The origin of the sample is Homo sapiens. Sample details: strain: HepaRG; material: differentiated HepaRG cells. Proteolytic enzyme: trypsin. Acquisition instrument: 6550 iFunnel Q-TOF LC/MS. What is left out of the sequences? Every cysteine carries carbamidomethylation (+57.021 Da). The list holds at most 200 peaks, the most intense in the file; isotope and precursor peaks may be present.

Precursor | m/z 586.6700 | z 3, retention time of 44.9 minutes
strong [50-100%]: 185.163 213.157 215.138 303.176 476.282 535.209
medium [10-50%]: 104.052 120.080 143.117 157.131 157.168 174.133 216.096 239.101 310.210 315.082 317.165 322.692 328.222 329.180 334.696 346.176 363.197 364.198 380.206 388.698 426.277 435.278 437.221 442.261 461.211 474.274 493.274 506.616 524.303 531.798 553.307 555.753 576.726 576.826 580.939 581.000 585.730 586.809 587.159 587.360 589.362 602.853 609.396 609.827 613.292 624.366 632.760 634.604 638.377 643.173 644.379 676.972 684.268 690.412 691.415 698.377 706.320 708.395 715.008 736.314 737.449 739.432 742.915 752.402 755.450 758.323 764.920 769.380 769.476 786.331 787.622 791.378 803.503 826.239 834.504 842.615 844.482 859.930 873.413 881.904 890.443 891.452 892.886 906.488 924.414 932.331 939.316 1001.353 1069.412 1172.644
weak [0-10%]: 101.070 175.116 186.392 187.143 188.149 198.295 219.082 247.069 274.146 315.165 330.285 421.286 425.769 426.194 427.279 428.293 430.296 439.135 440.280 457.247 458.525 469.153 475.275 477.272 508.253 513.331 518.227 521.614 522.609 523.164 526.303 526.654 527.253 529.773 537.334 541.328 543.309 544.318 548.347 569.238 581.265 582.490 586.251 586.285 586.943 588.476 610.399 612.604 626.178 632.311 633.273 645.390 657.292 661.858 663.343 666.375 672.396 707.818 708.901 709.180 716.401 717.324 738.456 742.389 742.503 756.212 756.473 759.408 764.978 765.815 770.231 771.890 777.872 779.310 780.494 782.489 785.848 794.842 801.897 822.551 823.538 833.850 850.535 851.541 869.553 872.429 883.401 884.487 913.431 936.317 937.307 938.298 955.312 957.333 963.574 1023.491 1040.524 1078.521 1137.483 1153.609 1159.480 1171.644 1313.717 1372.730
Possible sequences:
1. IVSQLLTLMDGLK[+43.0058]QR - low
Measured neutral mass: 1756.988 Da
Peak labels: 101.070 [immonium Q] | 104.052 [immonium M] | 175.116 [y1] | 185.163 [a2] | 213.157 [b2] | 303.176 [y2] | 310.210 [internal LLT-18] | 315.165 [internal VSQ] | 322.692 [y5^2] | 328.222 [internal LLT] | 329.180 [internal SQL] | 346.176 [internal TLM] | 380.206 [y6^2] | 442.261 [internal SQLL] | 457.247 [y3-17] | 474.274 [y3] | 475.275 [y3 13C] | 524.303 [b5-17] | 541.328 [b5] | 644.379 [y5] | 737.449 [b7-18] | 738.456 [b7-18 13C] | 759.408 [y6] | 850.535 [b8-18] | 851.541 [b8-18 13C] | 872.429 [y7-18] | 873.413 [y7-17] | 890.443 [y7] | 1313.717 [y11-17]